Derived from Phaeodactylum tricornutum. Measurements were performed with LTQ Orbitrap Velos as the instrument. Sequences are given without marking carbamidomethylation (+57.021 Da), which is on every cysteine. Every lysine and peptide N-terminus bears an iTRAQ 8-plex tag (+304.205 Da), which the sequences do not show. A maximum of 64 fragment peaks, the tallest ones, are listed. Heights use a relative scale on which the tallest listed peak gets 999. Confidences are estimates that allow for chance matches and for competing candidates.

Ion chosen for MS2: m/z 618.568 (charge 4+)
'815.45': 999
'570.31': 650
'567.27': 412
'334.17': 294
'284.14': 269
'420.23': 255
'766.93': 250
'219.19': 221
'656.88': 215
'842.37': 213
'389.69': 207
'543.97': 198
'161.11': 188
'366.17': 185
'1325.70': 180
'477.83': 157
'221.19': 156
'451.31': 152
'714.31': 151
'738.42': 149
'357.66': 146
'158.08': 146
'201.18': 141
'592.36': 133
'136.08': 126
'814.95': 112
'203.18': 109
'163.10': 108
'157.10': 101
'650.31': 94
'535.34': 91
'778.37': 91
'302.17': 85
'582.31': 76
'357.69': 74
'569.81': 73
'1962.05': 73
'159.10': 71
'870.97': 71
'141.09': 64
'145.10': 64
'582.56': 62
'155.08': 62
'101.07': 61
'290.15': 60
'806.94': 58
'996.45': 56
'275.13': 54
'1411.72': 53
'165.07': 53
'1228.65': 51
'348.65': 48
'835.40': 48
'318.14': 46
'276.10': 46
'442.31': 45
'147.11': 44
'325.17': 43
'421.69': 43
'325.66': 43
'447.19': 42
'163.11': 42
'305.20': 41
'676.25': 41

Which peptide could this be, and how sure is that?
DM[Oxidation]M[Oxidation]QPGYENDAKK (99%)

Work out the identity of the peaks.
815.45 is y9²⁺; 567.27 is b2; 420.23 is b1; 766.93 is y8²⁺; 656.88 is y6²⁺; 842.37 is b4; 543.97 is y9³⁺; 477.83 is y3²⁺; 451.31 is y1; 714.31 is b3; 738.42 is y7²⁺; 592.36 is y5²⁺; 136.08 is imm(Y); 650.31 is b3-CH4SO; 535.34 is y4²⁺; 778.37 is b4-CH4SO; 870.97 is y10-NH3²⁺; 155.08 is internal PG; 101.07 is imm(Q); 806.94 is y9-NH3²⁺; 996.45 is b6; 318.14 is internal PGY; 276.10 is internal M[Oxidation]Q; 442.31 is y2²⁺; 447.19 is internal PGYE; 676.25 is internal PGYEND

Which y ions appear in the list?
y1, y2, y3, y4, y5, y6, y7, y8 and y9.

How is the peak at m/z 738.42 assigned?
m/z 738.42 is labelled y7²⁺, which refers to the last 7 residues (YENDAKK), charge 2+.

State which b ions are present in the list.
b1, b2, b3, b4 and b6.